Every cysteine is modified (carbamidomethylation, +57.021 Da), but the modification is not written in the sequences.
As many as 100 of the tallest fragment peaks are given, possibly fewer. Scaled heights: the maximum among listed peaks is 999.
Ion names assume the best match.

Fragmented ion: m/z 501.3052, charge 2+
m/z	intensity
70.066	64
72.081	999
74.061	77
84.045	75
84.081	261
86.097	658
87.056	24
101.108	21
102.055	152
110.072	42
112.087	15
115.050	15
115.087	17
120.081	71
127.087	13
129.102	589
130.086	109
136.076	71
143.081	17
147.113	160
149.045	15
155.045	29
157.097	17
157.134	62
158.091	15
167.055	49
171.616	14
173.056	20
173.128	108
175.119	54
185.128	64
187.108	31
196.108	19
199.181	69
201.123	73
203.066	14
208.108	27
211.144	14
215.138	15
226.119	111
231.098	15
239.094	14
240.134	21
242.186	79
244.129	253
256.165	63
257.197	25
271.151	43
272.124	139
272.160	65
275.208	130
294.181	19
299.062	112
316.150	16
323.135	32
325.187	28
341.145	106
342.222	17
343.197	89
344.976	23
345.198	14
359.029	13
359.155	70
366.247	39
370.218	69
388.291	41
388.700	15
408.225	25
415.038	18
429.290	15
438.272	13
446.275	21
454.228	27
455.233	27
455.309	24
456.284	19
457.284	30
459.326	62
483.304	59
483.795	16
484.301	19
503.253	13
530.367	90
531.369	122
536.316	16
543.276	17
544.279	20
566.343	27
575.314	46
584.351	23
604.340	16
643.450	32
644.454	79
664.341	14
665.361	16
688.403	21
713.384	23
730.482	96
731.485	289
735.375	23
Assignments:
72.081  imm V
84.081  imm K-NH3
86.097  imm L/I
101.108  imm K
115.087  internal AA-CO
129.102  y1-H2O
130.086  y1-NH3
143.081  internal AA
147.113  y1
155.045  b2-H2O
157.097  internal GV
157.134  internal LA-CO
173.056  b2
173.128  internal SL-CO
185.128  internal LA
187.108  internal VS
201.123  internal SL
242.186  internal LK
244.129  a3
256.165  internal LAA
257.197  y2-H2O
272.124  b3
272.160  internal SLA
275.208  y2
341.145  b4-H2O
343.197  internal SLAA
359.155  b4
388.291  y3
454.228  b5-H2O
459.326  y4
530.367  y5
543.276  b6
643.450  y6
730.482  y7
Candidates: {"(+27.99)-SGVSLAALKK": "85%", "anything else": "15%"}
Mods: formylation on the N-terminus | Elemental formula: C44H80N12O14 | Intensity explained: 64% | Cleavages seen: 8 of 9 | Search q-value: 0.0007 | Observed mass: 1000.596 Da | Stretches of unproven order: S1-G2

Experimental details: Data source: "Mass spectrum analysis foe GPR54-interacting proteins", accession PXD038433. Organism: Mus musculus. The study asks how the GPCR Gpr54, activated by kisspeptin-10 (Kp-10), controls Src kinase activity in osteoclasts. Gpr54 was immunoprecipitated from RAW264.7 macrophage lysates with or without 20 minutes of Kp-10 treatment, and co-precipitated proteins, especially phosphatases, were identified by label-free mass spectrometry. Anti-Gpr54 co-IP from RAW264.7 whole-cell lysates; on-bead urea/DTT/iodoacetamide, trypsin digestion; nanoLC C18 (15 cm MagicC18) 100 min acetonitrile gradient; Q Exactive data-dependent top-10 MS/MS; Proteome Discoverer label-free search. The sample: strain: RAW264.7; material: macrophage cell line whole-cell lysate; time: 20 minutes; extract: anti-Gpr54 immunoprecipitation, on-bead tryptic digest. Proteolytic enzyme: trypsin. Spectra were recorded on Q Exactive using HCD fragmentation.